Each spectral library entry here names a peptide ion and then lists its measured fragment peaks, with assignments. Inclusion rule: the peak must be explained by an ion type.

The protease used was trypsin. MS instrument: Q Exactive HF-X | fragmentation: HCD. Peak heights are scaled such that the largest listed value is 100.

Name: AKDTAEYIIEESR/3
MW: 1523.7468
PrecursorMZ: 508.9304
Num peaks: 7
136.078 61 imm Y
262.155 31 y2
391.199 28 y3
520.243 78 y4
616.301 20 b6
633.328 100 y5
779.367 37 b7
Est. probability: 99%